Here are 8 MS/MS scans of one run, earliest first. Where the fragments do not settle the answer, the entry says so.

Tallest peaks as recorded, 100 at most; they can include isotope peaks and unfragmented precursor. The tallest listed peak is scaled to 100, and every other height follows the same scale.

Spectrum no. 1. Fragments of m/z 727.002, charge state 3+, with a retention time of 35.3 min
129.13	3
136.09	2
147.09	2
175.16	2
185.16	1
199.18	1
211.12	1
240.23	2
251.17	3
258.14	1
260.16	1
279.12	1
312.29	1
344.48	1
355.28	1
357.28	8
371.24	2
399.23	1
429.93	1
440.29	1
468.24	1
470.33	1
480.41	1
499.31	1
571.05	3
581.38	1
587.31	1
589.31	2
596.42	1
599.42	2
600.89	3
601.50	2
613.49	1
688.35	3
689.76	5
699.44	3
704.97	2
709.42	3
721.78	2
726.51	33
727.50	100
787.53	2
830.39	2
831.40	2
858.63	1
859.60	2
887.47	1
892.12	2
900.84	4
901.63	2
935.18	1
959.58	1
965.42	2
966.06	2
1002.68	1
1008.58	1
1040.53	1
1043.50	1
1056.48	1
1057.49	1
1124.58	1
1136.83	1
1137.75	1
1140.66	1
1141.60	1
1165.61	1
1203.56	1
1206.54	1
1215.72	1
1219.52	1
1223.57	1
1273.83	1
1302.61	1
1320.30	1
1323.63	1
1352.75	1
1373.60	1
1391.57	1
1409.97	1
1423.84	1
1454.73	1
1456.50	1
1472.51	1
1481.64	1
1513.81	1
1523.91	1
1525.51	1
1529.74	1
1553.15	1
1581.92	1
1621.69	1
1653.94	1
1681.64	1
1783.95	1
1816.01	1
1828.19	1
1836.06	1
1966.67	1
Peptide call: SSCSEFSKEAYTAVVYHNR via the M+1 peak
Estimated probability: 0.70
Neutral mass: 2177.984 Da (M+1 peak)
Labelled peaks:
- 589.31: y(4)
- 688.35: y(5)
- 787.53: y(6)
- 858.63: y(7)
- 429.93: y(7)(2+)
- 959.58: y(8)
- 480.41: y(8)(2+)
- 1056.48: b(10)
- 1219.52: b(11)
- 1391.57: b(13)
- 260.16: b(3)-18
- 601.50: b(11)-18(2+)
- 1373.60: b(13)-18
- 147.09: a(2)
- 136.09: Imm-Y
- 1057.49: b(10)+i

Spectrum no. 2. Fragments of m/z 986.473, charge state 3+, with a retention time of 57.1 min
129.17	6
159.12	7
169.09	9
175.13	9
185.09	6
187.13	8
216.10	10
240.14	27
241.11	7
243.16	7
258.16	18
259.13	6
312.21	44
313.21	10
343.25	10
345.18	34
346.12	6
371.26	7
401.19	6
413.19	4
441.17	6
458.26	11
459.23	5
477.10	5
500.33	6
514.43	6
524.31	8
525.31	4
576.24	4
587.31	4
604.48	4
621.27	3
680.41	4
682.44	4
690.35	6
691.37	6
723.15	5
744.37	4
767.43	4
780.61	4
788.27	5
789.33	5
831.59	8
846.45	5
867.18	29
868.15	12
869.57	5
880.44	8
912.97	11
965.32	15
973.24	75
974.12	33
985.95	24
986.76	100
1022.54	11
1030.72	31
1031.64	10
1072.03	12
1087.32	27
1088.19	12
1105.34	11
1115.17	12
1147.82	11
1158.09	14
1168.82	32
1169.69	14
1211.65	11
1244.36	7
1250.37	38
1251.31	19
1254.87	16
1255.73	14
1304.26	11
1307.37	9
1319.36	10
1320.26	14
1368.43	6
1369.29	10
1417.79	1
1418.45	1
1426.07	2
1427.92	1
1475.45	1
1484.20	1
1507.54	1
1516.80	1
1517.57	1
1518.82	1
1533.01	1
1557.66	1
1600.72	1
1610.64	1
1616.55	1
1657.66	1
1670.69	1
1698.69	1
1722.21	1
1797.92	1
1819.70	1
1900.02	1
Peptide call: TNEIYYLDPDAPLSRPSTQDNQYQK via the M+1 peak
Estimated probability: 0.98
Backbone bonds with an ion: 10 of 24
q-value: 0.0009
From protein: Coiled-coil domain-containing protein 66 (Ccdc66, Q6NS45)
Protein's organism: Mus musculus
Neutral mass: 2956.397 Da (M+1 peak)
Labelled peaks:
- 680.41: y(5)
- 831.59: y(14)(2+)
- 867.18: y(15)(2+)
- 973.24: y(17)(2+)
- 1030.72: y(18)(2+)
- 1087.32: y(19)(2+)
- 1168.82: y(20)(2+)
- 1250.37: y(21)(2+)
- 216.10: b(2)
- 345.18: b(3)
- 458.26: b(4)
- 621.27: b(5)
- 129.17: y(1)-18
- 258.16: y(2)-17
- 441.17: b(4)-17
- 767.43: b(6)-17
- 880.44: b(7)-17
- 744.37: b(13)-18(2+)
- 869.57: a(7)
- 459.23: b(4)+i

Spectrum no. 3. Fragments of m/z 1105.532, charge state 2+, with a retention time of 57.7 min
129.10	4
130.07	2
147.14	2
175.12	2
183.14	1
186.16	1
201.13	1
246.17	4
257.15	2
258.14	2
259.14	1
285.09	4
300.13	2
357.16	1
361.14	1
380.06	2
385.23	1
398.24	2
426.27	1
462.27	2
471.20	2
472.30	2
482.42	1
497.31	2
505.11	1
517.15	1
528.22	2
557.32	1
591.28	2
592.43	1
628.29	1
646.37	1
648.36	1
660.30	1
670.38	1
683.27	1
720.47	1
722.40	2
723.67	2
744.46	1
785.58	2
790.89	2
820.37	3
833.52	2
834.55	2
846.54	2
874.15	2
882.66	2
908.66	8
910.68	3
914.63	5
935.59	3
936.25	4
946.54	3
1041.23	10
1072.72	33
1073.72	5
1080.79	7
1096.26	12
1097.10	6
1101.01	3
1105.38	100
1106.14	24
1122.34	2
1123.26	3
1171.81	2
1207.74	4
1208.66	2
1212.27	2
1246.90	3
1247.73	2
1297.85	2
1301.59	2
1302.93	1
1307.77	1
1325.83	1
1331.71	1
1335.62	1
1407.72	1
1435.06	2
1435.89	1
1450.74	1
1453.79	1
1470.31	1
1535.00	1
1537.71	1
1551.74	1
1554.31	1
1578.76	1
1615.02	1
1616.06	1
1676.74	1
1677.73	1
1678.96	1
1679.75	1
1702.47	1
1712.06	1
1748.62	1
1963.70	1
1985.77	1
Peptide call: ESTEAGALDKSVLGEMETDVK via the M+1 peak
Estimated probability: 0.99
Backbone bonds with an ion: 11 of 20
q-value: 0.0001
From protein: Cullin-7 (Cul7, Q8VE73)
Protein's organism: Mus musculus
Neutral mass: 2209.049 Da (M+1 peak)
Labelled peaks:
- 147.14: y(1)
- 246.17: y(2)
- 361.14: y(3)
- 462.27: y(4)
- 591.28: y(5)
- 722.40: y(6)
- 908.66: y(8)
- 1207.74: y(11)
- 1450.74: y(13)
- 946.54: y(18)(2+)
- 646.37: b(7)
- 1301.59: b(13)
- 129.10: y(1)-18
- 833.52: y(7)-18
- 834.55: y(7)-17
- 300.13: b(3)-18
- 557.32: b(6)-18
- 628.29: b(7)-18
- 1072.72: b(11)-17
- 1171.81: b(12)-17
- 1096.26: parent-18(2+)
- 1073.72: b(11)-17+i
- 1208.66: y(11)+i

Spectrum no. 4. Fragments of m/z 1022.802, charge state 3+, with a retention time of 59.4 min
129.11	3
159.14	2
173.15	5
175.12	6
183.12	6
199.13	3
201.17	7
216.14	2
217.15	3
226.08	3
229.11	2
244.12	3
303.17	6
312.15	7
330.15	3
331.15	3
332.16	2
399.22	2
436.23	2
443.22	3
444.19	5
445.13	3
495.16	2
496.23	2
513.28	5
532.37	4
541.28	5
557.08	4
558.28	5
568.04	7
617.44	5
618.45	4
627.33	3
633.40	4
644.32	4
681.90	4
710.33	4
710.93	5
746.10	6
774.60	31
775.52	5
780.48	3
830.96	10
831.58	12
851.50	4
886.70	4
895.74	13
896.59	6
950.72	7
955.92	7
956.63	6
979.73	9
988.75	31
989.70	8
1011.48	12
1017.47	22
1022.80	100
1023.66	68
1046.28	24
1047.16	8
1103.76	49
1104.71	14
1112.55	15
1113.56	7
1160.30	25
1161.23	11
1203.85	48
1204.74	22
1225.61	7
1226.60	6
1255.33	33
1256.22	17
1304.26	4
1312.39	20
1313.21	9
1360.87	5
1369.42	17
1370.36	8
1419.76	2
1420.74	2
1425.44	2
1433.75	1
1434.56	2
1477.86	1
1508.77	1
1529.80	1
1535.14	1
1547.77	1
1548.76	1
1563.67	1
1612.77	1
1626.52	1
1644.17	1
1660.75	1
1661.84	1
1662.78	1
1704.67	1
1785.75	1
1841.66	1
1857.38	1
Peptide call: EMRPM[Oxidation]ASTALPSDCRCGDASCRHSGVLAK via the M+1 peak
Estimated probability: 0.45
Runners-up: EM[Oxidation]RPMASTALPSDCRCGDASCRHSGVLAK via the M+1 peak [0.15]
The peaks do not settle the modification site.
Neutral mass: 3065.384 Da (M+1 peak)
Labelled peaks, assuming the first:
- 780.48: y(15)(2+)
- 851.50: y(25)(3+)
- 979.73: y(28)(3+)
- 129.11: y(1)-18
- 201.17: y(2)-17
- 1225.61: y(12)-18
- 399.22: b(3)-18
- 644.32: b(5)-17

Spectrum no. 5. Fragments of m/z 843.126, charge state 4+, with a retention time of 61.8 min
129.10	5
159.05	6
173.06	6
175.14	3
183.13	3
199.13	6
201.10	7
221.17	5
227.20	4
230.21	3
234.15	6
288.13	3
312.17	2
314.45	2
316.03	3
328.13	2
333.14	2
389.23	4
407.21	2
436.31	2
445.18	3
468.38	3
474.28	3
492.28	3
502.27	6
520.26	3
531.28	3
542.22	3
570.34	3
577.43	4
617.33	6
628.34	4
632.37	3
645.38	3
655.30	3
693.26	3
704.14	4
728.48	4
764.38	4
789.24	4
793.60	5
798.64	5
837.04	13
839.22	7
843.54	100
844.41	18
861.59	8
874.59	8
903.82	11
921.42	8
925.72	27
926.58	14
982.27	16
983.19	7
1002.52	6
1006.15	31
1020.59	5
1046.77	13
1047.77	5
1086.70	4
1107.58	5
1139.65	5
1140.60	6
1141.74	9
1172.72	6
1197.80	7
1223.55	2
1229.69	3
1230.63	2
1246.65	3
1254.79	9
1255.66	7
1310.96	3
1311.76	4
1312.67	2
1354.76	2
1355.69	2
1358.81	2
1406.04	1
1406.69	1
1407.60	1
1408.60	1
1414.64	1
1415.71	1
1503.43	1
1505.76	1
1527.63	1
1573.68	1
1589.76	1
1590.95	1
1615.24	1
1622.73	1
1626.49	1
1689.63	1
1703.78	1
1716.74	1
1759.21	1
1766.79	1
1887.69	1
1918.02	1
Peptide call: LSEN[Deamidated]NCSLDDWEIGAGHLSSSAFNSEKNESK
Estimated probability: 0.90
Runners-up: LSENN[Deamidated]CSLDDWEIGAGHLSSSAFNSEKNESK [0.10]
The peaks do not settle the modification site.
Backbone bonds with an ion: 17 of 30
From protein: LIM domain and actin-binding protein 1 (Lima1, Q9ERG0)
Protein's organism: Mus musculus
Neutral mass: 3368.475 Da
Labelled peaks, assuming the first:
- 234.15: y(2)
- 468.38: y(8)(2+)
- 577.43: y(10)(2+)
- 1414.64: y(13)
- 764.38: y(14)(2+)
- 861.59: y(16)(2+)
- 925.72: y(18)(2+)
- 617.33: y(18)(3+)
- 982.27: y(19)(2+)
- 1046.77: y(20)(2+)
- 1139.65: y(21)(2+)
- 798.64: y(22)(3+)
- 1254.79: y(23)(2+)
- 837.04: y(23)(3+)
- 1310.96: y(24)(2+)
- 874.59: y(24)(3+)
- 1354.76: y(25)(2+)
- 903.82: y(25)(3+)
- 1406.04: y(26)(2+)
- 201.10: b(2)
- 445.18: b(4)
- 129.10: y(1)-18
- 1223.55: y(11)-17
- 183.13: b(2)-18
- 312.17: b(3)-18
- 173.06: a(2)
- 531.28: a(5)
- 159.05: Imm-W

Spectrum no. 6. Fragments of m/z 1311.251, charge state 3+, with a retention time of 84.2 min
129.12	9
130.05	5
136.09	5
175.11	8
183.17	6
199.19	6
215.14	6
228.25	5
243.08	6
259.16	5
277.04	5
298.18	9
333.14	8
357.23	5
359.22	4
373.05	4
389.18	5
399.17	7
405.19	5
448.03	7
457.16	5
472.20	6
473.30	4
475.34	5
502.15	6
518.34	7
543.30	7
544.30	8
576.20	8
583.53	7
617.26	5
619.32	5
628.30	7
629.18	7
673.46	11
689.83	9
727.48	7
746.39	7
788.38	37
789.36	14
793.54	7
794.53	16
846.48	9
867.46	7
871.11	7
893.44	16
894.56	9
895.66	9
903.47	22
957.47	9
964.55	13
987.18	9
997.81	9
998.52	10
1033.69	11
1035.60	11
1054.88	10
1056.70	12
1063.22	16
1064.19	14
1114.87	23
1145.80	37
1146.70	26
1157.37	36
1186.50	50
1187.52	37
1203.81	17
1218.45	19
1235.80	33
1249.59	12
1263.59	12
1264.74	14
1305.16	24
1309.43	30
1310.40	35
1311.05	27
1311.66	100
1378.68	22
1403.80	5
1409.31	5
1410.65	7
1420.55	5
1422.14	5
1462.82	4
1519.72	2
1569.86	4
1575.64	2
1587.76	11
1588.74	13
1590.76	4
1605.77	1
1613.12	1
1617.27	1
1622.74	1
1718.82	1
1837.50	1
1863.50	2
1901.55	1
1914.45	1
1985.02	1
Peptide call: HLATGHYLAAEVDPDFEEECLEFQ[Deamidated]PSVDPDQDASR
Estimated probability: 0.50
Runners-up: HLATGHYLAAEVDPDFEEECLEFQPSVDPDQDASR via the M+1 peak [0.45]
Either deamidation, or the instrument picked a heavier isotope.
From protein: Inositol 1,4,5-trisphosphate-gated calcium channel ITPR1 (Itpr1, P11881)
Protein's organism: Mus musculus
Neutral mass: 3930.731 Da
Labelled peaks, assuming the first:
- 175.11: y(1)
- 333.14: y(3)
- 576.20: y(5)
- 788.38: y(7)
- 903.47: y(8)
- 1186.50: y(11)
- 1033.69: y(18)(2+)
- 617.26: b(6)
- 893.44: b(8)
- 964.55: b(9)
- 1035.60: b(10)
- 518.34: b(10)(2+)
- 1263.59: b(12)
- 1378.68: b(13)
- 689.83: b(13)(2+)
- 1590.76: b(15)
- 998.52: b(18)(2+)
- 1063.22: b(19)(2+)
- 1114.87: b(20)(2+)
- 1235.80: b(22)(2+)
- 1422.14: b(25)(2+)
- 405.19: b(4)-18
- 1305.16: parent-18(3+)
- 136.09: Imm-Y
- 789.36: y(7)+i
- 894.56: b(8)+i
- 1187.52: y(11)+i

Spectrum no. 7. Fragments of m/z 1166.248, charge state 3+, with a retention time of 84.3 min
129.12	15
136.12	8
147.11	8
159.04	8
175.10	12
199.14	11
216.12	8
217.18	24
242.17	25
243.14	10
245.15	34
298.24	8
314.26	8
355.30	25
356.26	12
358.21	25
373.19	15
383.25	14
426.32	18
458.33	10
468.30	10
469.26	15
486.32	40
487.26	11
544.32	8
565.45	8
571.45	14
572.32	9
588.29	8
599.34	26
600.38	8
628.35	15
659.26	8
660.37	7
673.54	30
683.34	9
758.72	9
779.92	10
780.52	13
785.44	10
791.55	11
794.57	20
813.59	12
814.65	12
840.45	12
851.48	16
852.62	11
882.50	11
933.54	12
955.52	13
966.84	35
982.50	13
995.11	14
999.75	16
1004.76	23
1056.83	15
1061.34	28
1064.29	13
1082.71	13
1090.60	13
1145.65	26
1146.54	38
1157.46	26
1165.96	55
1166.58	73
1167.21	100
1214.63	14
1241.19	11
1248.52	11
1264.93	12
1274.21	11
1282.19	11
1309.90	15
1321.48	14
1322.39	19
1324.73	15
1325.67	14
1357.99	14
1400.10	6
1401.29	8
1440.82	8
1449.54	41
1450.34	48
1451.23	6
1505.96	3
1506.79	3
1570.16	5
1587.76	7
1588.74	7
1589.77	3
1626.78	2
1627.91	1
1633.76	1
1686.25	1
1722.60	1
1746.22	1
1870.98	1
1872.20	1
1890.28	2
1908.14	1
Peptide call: MLIQLPSASQSQ[Deamidated]VNPLSSVSCMPTRPPGPEESK
Estimated probability: 0.50
Runners-up: MLIQLPSASQSQVNPLSSVSCMPTRPPGPEESK via the M+1 peak [0.15]; MLIQLPSASQSQVN[Deamidated]PLSSVSCMPTRPPGPEESK [0.15]; MLIQLPSASQ[Deamidated]SQVNPLSSVSCMPTRPPGPEESK [0.10]
From protein: Synaptojanin-1 (Synj1, Q8CHC4)
Protein's organism: Mus musculus
Neutral mass: 3495.722 Da
Labelled peaks, assuming the first:
- 147.11: y(1)
- 840.45: y(8)
- 851.48: y(16)(2+)
- 999.75: y(19)(2+)
- 1056.83: y(20)(2+)
- 1214.63: y(23)(2+)
- 1322.39: y(25)(2+)
- 1357.99: y(26)(2+)
- 1401.29: y(27)(2+)
- 1449.54: y(28)(2+)
- 966.84: y(28)(3+)
- 1505.96: y(29)(2+)
- 1004.76: y(29)(3+)
- 1570.16: y(30)(2+)
- 1626.78: y(31)(2+)
- 245.15: b(2)
- 358.21: b(3)
- 486.32: b(4)
- 599.34: b(5)
- 129.12: y(1)-18
- 216.12: y(2)-18
- 1440.82: y(28)-18(2+)
- 468.30: b(4)-18
- 469.26: b(4)-17
- 982.50: b(19)-18(2+)
- 217.18: a(2)
- 458.33: a(4)
- 487.26: b(4)+i
- 600.38: b(5)+i

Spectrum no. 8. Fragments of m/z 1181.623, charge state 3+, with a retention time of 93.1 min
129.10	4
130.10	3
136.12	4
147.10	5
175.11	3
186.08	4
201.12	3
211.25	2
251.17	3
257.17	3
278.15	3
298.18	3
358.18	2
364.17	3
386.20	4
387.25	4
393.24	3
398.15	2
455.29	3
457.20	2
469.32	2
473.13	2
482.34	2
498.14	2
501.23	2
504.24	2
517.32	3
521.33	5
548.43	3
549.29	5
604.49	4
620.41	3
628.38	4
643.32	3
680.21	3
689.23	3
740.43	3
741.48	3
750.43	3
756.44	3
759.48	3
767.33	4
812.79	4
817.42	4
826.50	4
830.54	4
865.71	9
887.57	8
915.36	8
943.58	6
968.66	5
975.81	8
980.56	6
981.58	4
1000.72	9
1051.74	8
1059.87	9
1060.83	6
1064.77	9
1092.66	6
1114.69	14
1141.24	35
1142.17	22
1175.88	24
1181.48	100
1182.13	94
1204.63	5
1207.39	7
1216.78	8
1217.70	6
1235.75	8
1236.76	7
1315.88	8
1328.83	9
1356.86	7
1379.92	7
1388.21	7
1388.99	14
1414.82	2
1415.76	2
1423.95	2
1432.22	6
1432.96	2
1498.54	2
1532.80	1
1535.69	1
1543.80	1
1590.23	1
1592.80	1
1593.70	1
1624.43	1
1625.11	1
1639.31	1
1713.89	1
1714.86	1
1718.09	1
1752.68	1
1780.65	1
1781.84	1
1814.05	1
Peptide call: ANAEYMSPSGKVPFIHVGNQ[Deamidated]VVSELGPIVQFVK
Estimated probability: 0.60
Runners-up: ANAEYMSPSGKVPFIHVGN[Deamidated]QVVSELGPIVQFVK [0.20]; ANAEYMSPSGKVPFIHVGNQVVSELGPIVQFVK via the M+1 peak [0.10]
From protein: Metaxin-2 (Mtx2, O88441)
Protein's organism: Mus musculus
Neutral mass: 3541.847 Da
Labelled peaks, assuming the first:
- 147.10: y(1)
- 393.24: y(3)
- 620.41: y(5)
- 830.54: y(7)
- 887.57: y(8)
- 1000.72: y(9)
- 1216.78: y(11)
- 1315.88: y(12)
- 1414.82: y(13)
- 1814.05: y(17)
- 1204.63: y(22)(2+)
- 1388.99: y(26)(2+)
- 1432.22: y(27)(2+)
- 186.08: b(2)
- 257.17: b(3)
- 386.20: b(4)
- 549.29: b(5)
- 680.21: b(6)
- 767.33: b(7)
- 1235.75: b(12)
- 740.43: b(14)(2+)
- 1592.80: b(15)
- 865.71: b(16)(2+)
- 915.36: b(17)(2+)
- 943.58: b(18)(2+)
- 1114.69: b(21)(2+)
- 1328.83: b(25)(2+)
- 1379.92: y(26)-18(2+)
- 750.43: b(7)-17
- 1175.88: parent-18(3+)
- 136.12: Imm-Y
- 1236.76: b(12)+i
- 1415.76: y(13)+i
- 1593.70: b(15)+i

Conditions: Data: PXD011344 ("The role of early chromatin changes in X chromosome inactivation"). The material is from Mus musculus. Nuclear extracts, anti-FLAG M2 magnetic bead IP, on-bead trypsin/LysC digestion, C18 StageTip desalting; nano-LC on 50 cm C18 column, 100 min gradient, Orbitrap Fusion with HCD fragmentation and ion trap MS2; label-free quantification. The sample: strain: TX1072 female embryonic stem cell line or derived clone; material: embryonic stem cell nuclear extract; extract: anti-FLAG immunoprecipitation, on-bead digest. Enzymatic digestion was performed using trypsin. Instrument and fragmentation method: Orbitrap Fusion, HCD. Fragment tolerance: 0.5 m/z.